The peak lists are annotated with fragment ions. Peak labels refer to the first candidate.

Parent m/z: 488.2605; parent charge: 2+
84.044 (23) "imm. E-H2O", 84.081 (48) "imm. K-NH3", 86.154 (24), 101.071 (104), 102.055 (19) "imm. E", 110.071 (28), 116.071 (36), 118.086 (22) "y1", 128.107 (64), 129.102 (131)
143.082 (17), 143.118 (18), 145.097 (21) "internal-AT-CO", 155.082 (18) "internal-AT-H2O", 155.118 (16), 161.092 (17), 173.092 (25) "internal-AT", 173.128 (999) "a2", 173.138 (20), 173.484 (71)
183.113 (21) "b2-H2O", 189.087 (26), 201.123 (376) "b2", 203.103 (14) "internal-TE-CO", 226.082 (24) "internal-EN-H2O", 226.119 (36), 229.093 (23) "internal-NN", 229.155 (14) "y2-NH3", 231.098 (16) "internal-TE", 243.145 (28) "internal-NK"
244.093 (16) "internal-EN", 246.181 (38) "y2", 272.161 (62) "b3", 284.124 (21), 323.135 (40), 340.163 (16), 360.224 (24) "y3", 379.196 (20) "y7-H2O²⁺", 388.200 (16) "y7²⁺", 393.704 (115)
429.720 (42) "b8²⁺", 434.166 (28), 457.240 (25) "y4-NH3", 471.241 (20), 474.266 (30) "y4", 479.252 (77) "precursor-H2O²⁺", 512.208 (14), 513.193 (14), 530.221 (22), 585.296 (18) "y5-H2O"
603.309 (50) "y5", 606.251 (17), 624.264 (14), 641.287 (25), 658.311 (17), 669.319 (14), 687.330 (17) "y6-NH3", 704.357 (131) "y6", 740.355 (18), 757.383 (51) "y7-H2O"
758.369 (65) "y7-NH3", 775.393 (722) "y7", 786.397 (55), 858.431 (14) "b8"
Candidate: TVATENNKV (0.99)
PTMs: none | Formula: C40H70N12O16 | Theoretical neutral mass: 974.5033 Da | Precursor error: +3.2 ppm | Share of listed intensity explained: 75% | Backbone bonds with an ion: 7 of 8 | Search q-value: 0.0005 | Order not fixed by the main ion series: T1-V2

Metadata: Sample origin: Homo sapiens. Protease digestion: not performed. MS/MS on Orbitrap Fusion, fragmentation by HCD.